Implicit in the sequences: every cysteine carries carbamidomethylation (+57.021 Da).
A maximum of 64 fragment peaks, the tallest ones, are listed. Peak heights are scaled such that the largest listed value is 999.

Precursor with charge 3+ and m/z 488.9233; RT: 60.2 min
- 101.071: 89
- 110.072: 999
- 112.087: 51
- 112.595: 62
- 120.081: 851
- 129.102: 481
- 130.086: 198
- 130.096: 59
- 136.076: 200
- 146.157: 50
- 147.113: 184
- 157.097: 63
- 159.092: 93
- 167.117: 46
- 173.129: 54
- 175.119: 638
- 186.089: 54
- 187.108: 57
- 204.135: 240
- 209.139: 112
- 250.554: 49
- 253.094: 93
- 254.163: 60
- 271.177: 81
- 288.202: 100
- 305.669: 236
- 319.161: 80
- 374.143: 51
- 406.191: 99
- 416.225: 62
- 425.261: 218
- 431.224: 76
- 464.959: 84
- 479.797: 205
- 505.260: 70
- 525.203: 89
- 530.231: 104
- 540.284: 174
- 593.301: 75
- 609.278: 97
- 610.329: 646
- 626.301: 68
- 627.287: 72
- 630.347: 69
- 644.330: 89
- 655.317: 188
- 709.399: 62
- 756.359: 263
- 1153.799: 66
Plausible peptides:
- PRLQDVTDDHIR, 0.99
Modifications: none | Theoretical neutral mass: 1463.7481 Da | Precursor mass error: -0.0 ppm | Share of listed intensity explained: 49% | Cleavages seen: 8 of 11 | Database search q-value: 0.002 | Protein: Flavin reductase (NADPH) (Blvrb, Q923D2) | Protein's organism: Mus musculus | Observed mass: 1463.748 Da | Order not fixed by the main ion series: P1-R2, L3-D5
Interpreted peaks:
101.071,imm Q
110.072,imm H
112.087,imm R-NH3
175.119,y1+
253.094,internal DH
254.163,b2+
271.177,y2-NH3+
288.202,y2+
305.669,b5++
319.161,y5-H2O++
425.261,y3+
540.284,y4+
593.301,b5-NH3+
610.329,b5+
655.317,y5+
709.399,b6+
756.359,y6+

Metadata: Organisms in this study: Homo sapiens and Mus musculus. Recorded for this sample: material: exosomes from cell culture supernatant; extract: sequential ultracentrifugation, tryptic digest. Enzyme used for proteolysis: trypsin. The spectra were recorded with HCD fragmentation.